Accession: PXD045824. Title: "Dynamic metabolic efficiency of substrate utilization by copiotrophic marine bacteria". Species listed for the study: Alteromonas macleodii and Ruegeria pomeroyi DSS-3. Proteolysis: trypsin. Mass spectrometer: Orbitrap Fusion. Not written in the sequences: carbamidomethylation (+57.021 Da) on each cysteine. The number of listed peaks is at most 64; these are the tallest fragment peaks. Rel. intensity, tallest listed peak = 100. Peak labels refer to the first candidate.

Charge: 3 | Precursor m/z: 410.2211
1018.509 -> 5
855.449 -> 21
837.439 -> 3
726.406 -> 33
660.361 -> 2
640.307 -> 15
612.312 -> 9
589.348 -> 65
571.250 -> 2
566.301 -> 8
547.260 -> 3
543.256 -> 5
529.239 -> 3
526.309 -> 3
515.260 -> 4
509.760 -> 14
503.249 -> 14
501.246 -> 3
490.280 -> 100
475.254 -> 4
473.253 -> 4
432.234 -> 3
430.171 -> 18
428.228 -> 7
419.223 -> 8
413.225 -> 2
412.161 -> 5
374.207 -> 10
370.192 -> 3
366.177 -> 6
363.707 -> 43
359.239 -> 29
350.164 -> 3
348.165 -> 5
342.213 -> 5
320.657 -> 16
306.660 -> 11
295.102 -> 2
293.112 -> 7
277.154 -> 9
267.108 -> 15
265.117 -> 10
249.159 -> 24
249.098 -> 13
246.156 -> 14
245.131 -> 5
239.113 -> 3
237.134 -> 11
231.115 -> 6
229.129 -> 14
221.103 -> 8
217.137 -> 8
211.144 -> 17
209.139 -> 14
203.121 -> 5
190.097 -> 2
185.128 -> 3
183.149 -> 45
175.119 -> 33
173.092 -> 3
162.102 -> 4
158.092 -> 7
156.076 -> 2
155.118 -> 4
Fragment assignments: 158.092 (y1-NH3+), 175.119 (y1+), 183.149 (a2+), 185.128 (IA internal), 203.121 (VM-CO internal), 209.139 (HV-CO internal), 211.144 (b2+), 217.137 (MI-CO internal), 229.129 (y2-NH3+), 231.115 (VM internal), 237.134 (HV internal), 239.113 (EH-CO internal), 245.131 (MI internal), 246.156 (y2+), 249.098 (EH-H2O internal), 249.159 (LY-CO internal), 265.117 (YE-CO internal), 267.108 (EH internal), 277.154 (LY internal), 293.112 (YE internal), 320.657 (b5++), 342.213 (y3-NH3+), 348.165 (EHV-H2O internal), 359.239 (y3+), 363.707 (y6++), 366.177 (EHV internal), 370.192 (b6++), 374.207 (b3+), 412.161 (YEH-H2O internal), 419.223 (y7-H2O++), 428.228 (y7++), 430.171 (YEH internal), 473.253 (y4-NH3+), 475.254 (a4+), 490.280 (y4+), 501.246 (y8-NH3++), 503.249 (b4+), 509.760 (y8++), 529.239 (YEHV internal), 543.256 (LYEH internal), 566.301 (y9++), 589.348 (y5+), 612.312 (a5+), 640.307 (b5+), 726.406 (y6+), 837.439 (y7-H2O+), 855.449 (y7+), 1018.509 (y8+)
First choice: PLYEHVMIAR
Confidence in the match: confident
Mods: none
Calculated monoisotopic mass: 1227.6434 Da
Error: -1.6 ppm
Explained intensity: 92%
Bond coverage: 9 of 9
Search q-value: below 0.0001
Source protein: Small ribosomal subunit protein bS6 (rpsF, Q5LR50)
Position in protein: 2-11
Taxon: Ruegeria pomeroyi
Observed mass: 1227.641 Da
Residues whose order the peaks leave open: none